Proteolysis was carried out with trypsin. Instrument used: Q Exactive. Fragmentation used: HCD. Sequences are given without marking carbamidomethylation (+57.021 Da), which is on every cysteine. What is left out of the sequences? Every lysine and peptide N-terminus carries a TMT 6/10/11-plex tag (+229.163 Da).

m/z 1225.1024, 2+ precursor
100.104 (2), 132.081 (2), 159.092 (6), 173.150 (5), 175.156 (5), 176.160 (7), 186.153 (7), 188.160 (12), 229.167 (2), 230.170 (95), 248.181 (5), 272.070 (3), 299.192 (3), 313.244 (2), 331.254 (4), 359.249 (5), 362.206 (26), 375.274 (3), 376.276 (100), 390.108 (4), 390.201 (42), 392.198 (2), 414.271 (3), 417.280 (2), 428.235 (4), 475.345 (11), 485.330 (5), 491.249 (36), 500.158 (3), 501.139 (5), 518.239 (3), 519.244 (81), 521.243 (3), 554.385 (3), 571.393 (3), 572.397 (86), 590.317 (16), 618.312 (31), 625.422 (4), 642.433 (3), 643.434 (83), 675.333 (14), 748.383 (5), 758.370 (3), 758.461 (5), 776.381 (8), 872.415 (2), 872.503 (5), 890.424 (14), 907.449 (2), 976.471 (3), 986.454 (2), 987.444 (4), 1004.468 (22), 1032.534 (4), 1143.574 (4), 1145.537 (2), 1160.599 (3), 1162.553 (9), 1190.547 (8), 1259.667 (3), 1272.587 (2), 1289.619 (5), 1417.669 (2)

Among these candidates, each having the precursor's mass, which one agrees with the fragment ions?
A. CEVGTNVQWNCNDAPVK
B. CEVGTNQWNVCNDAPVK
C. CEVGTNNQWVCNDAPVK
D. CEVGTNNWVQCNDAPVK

D
The b and y ion matches total 14 for A, 14 for B, 15 for C and 19 for D.

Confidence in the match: high, 99%
Fragment annotation:
- 159.09: imm W
- 230.17: whole tag
- 359.25: y1-NH3
- 362.21: a1
- 376.28: y1
- 390.11: internal CND
- 390.20: b1
- 475.35: y2
- 491.25: a2
- 519.24: b2
- 554.39: y3-H2O
- 572.40: y3
- 590.32: a3
- 618.31: b3
- 625.42: y4-H2O
- 643.43: y4
- 675.33: b4
- 748.38: a5
- 758.37: b5-H2O
- 758.46: y5
- 776.38: b5
- 872.42: b6-H2O
- 872.50: y6
- 890.42: b6
- 907.45: y14-H2O^2
- 976.47: a7
- 986.45: b7-H2O
- 987.44: b7-NH3
- 1004.47: b7
- 1032.53: y7
- 1143.57: y8-NH3
- 1160.60: y8
- 1162.55: a8
- 1190.55: b8
- 1259.67: y9
- 1272.59: b9-NH3
- 1289.62: b9
- 1417.67: b10